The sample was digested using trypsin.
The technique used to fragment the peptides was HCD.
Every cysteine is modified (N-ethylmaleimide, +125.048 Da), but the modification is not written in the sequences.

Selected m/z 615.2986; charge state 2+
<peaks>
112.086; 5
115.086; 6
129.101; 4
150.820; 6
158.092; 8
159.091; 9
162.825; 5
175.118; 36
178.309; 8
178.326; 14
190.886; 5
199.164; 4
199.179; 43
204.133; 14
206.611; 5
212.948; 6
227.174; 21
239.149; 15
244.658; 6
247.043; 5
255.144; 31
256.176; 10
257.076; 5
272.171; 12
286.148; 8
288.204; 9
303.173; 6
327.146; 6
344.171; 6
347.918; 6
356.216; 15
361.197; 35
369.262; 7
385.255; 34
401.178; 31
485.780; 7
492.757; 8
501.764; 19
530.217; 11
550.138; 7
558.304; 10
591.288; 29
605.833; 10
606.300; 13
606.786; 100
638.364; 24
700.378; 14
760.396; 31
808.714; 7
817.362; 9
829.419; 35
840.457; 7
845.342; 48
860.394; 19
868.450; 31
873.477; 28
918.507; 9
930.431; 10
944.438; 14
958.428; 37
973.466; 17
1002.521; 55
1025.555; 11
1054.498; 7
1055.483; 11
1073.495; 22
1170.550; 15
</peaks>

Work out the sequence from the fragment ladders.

The precursor's neutral mass is 1228.583 Da, given m/z 615.2986 and charge 2+.

y-ion series, C-terminus onward, starting at 19.018 (water plus a proton):
y1 175.118: +156.100 = R
y2 272.171: +97.053 = P
y3 385.255: +113.084 = L/I
y5 700.378: +315.123 = tentatively E + W, order unknown
y6 829.419: +129.041 = E
y7 944.438: +115.019 = D
y8 1073.495: +129.057 = E
Whole peptide (MH+) minus the last y ion: 156.09 = R

Take a proton (1.007) as the start and read the b series from the N-terminus:
b2 286.148: +285.141 = tentatively E + R, or V + W, order unknown
b3 401.178: +115.030 = D
b4 530.217: +129.039 = E
b6 845.342: +315.125 = tentatively E + W, order unknown
b7 958.428: +113.086 = L/I
b8 1055.483: +97.055 = P
From the last b ion to the whole peptide (MH+ - H2O): 156.10 = R

The steps fix REDE[315.125]LPR, where a mass stands for residues that they leave open. Any L could be I.

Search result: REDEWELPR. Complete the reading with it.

315.125: WE, 315.122 by calculation
Whole peptide: calculated 1228.584 Da, measured 1228.583.

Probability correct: 99%
Peaks accounted for: 175.118 y1, 272.171 y2, 385.255 y3, 700.378 y5, 829.419 y6, 944.438 y7, 1073.495 y8, 286.148 b2, 401.178 b3, 530.217 b4, 845.342 b6, 958.428 b7, 1055.483 b8, 158.092 y1-NH3, 255.144 y2-NH3, 930.431 a7, 606.300 parent-H2O++, 606.786 parent-NH3++, 112.086 Imm-R-NH3, 159.091 Imm-W
Probably mixed in: VRLPGDTEWR/2 at m/z 614.82, with 256.176 b2, 361.197 y2, 369.262 b3, 591.288 y4, 638.364 b6, 860.394 y7, 868.450 b8